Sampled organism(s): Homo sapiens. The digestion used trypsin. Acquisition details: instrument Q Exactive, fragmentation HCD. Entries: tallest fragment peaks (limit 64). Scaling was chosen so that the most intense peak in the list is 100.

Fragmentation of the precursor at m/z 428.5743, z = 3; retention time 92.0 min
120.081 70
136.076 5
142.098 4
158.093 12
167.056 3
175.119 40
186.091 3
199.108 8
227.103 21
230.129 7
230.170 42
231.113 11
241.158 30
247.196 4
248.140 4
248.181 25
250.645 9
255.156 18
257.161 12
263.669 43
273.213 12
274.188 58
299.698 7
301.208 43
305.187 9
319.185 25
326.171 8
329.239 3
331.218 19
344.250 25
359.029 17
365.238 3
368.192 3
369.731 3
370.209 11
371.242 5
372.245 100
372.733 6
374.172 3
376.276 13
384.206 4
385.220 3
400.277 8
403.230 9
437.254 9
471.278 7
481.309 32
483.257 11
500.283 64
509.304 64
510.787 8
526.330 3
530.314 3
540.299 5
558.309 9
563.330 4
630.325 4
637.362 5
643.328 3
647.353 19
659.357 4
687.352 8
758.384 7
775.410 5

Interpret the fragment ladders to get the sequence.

The precursor's neutral mass is 1282.701 Da, given m/z 428.5743 and charge 3+.

y-ion series, C-terminus onward, starting at 19.018 (water plus a proton):
y1 175.119: +156.101 = R
y2 274.188: +99.069 = V
y3 403.230: +129.042 = E
y4 500.283: +97.053 = P
y5 647.353: +147.070 = F
y6 775.410: +128.057 = Q
Taking the last y ion from MH+ leaves 508.30 = unidentified residues

b ions in order from the N-terminus, measured from a proton (1.007):
b1 301.208: +300.201 = A with the terminal +229.16
b2 372.245: +71.037 = A
b3 509.304: +137.059 = H
b4 637.362: +128.058 = Q

Peptide: [TMT6plex]-AAHQFPEVR | calculated mass: 1282.699 Da.

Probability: 99%
Marked peaks: 175.119 is y1 | 274.188 is y2 | 403.230 is y3 | 500.283 is y4 | 250.645 is y4^2+ | 647.353 is y5 | 775.410 is y6 | 301.208 is b1 | 372.245 is b2 | 509.304 is b3 | 255.156 is b3^2+ | 637.362 is b4 | 319.185 is b4^2+ | 158.093 is y1-17 | 257.161 is y2-17 | 385.220 is y3-18 | 483.257 is y4-17 | 630.325 is y5-17 | 758.384 is y6-17 | 384.206 is b5-17^2+ | 273.213 is a1 | 344.250 is a2 | 481.309 is a3 | 199.108 is internal-PE-28 | 227.103 is internal-PE | 326.171 is internal-PEV | 374.172 is internal-FPE | 120.081 is immonium F | 230.170 is intact tag